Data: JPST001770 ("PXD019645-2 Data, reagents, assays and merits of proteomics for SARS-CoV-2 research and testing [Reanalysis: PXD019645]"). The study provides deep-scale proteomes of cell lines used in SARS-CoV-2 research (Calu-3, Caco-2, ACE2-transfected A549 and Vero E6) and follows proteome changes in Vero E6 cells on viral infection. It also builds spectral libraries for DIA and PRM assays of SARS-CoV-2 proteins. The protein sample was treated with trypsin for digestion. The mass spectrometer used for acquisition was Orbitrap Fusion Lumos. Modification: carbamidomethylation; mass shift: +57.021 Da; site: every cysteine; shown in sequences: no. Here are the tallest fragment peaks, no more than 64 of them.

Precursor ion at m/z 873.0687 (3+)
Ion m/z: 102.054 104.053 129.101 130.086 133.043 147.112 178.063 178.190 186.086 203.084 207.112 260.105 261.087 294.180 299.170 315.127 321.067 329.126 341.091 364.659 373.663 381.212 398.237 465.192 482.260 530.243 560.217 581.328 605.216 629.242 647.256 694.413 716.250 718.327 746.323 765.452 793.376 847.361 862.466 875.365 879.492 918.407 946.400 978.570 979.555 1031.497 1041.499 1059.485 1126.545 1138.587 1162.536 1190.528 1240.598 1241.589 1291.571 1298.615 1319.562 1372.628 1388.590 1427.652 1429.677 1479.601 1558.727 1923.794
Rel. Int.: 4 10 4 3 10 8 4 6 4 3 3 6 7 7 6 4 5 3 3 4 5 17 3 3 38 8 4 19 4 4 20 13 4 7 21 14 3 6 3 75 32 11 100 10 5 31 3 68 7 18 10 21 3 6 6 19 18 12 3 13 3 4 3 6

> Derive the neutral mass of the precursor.
2616.184 Da. Working: subtract the proton mass 1.00728 from the m/z, then multiply by 3.

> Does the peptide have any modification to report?
No, there is none to report.

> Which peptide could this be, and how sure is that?
1. RECNSVEALMECCVNALVTSFK [0.99]

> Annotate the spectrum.
147.112 → y1
294.180 → y2
381.212 → y3
482.260 → y4
581.328 → y5
694.413 → y6
765.452 → y7
879.492 → y8
978.570 → y9
1138.587 → y10
1298.615 → y11
1427.652 → y12
560.217 → b4
647.256 → b5
746.323 → b6
373.663 → b6(2+)
875.365 → b7
946.400 → b8
1059.485 → b9
530.243 → b9(2+)
1190.528 → b10
1319.562 → b11
1479.601 → b12
1923.794 → b16
129.101 → y1-H2O
130.086 → y1-NH3
862.466 → y8-NH3
629.242 → b5-H2O
315.127 → b5-H2O(2+)
364.659 → b6-H2O(2+)
465.192 → b8-NH3(2+)
718.327 → a6
918.407 → a8
1031.497 → a9
1162.536 → a10
1291.571 → a11
186.086 → internal NA
260.105 → internal CV
299.170 → internal NAL
321.067 → internal CC
398.237 → internal VNAL
102.054 → Imm-E
104.053 → Imm-M
133.043 → Imm-C(cam)

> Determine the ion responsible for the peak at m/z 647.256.
The peak at m/z 647.256 belongs to b5, i.e. the first 5 residues (RECNS), charge 1+.

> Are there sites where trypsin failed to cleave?
1, namely after R1.